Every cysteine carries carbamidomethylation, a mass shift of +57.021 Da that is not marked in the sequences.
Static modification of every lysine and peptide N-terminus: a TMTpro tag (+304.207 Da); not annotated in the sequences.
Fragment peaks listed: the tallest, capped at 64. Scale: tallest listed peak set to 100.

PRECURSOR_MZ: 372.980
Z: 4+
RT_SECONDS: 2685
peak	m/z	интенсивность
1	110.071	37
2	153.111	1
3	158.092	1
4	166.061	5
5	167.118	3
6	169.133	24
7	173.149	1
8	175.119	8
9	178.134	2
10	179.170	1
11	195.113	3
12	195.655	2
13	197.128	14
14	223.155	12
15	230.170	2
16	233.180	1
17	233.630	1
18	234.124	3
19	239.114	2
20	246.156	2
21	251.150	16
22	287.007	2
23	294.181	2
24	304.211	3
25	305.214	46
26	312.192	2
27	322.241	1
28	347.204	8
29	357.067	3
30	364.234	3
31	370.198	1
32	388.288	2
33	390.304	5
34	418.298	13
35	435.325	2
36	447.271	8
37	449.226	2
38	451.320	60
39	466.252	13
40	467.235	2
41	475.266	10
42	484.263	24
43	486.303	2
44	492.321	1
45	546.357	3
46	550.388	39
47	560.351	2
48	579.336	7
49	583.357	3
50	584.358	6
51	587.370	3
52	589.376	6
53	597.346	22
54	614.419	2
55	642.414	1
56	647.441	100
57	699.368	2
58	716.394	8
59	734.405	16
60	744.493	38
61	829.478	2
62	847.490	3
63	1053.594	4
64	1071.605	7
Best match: LQ(-nh3)ILHIHTAR 55%
Neutral mass: 1487.891 Da
Annotated peaks: 110.071 [H immonium], 158.092 [y1-NH3], 175.119 [y1], 233.630 [y4-H2O++], 234.124 [y4-NH3++], 246.156 [y2], 305.214 [cleaved tag], 347.204 [y3], 364.234 [internal-ILH], 390.304 [a1], 418.298 [b1], 466.252 [y4-H2O], 467.235 [y4-NH3], 475.266 [internal-Q(-nh3)ILH], 484.263 [y4], 579.336 [y5-H2O], 597.346 [y5], 614.419 [a3], 642.414 [b3], 716.394 [y6-H2O], 734.405 [y6], 829.478 [y7-H2O], 847.490 [y7], 1053.594 [y9-H2O], 1071.605 [y9]

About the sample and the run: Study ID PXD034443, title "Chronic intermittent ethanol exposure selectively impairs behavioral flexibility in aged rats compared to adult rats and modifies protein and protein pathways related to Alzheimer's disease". The biological material was derived from Rattus norvegicus. Peptides were generated by digestion with trypsin. The instrument in this experiment was Q Exactive HF.